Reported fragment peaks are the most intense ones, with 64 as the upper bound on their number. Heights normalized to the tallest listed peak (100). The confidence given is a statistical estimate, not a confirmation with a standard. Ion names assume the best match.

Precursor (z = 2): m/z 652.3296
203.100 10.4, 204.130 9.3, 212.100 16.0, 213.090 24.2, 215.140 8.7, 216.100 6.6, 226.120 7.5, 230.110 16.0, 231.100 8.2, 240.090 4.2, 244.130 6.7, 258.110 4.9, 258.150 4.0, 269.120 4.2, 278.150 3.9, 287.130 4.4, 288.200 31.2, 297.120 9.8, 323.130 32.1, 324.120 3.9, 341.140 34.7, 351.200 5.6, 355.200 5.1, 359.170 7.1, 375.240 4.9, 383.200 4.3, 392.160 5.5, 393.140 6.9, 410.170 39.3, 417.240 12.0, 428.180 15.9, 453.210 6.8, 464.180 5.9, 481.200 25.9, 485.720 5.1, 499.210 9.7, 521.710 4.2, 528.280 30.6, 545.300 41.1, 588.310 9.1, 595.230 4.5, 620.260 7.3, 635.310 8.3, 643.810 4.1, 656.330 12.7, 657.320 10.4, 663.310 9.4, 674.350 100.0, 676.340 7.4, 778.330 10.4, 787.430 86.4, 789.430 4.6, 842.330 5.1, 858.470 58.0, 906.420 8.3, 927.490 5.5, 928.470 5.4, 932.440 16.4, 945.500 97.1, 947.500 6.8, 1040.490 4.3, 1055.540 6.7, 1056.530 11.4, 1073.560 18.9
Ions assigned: y2 +IR (288.200); y3 +E (417.240); y4 +Q (545.300); y5 +E (674.350); y6 +I (787.430); y7 +A (858.470); y8 +S (945.500); y9 +Q (1073.560); b2 +ET (231.100); y4-17 (528.280); y5-18 (656.330); y5-17 (657.320); y8-18 (927.490); y8-17 (928.470); y9-18 (1055.540); y9-17 (1056.530); b2-18 (213.090); b3-18 (341.140); b4-18 (428.180); b5-18 (499.210); a2 (203.100); parent-17^2 (643.810); QS internal (216.100); EQ internal (258.110)
Proposed peptide: ETQSAIEQEIR, 0.99
Chemical formula: C53H90N16O22; Calculated mass: 1302.6416 Da; Error: +2.4 ppm; Explained intensity: 64%; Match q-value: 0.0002; Source protein: ATP-dependent zinc metalloprotease YME1L1 (Yme1l1, Q925S8); Residues: 654-664; Peptide ends: one end was not made by the enzyme

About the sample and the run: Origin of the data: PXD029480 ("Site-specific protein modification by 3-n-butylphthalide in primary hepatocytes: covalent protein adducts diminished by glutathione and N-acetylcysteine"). The analysed material came from Rattus norvegicus. Digestion enzyme: trypsin. The mass spectrometer used for acquisition was Q Exactive HF-X.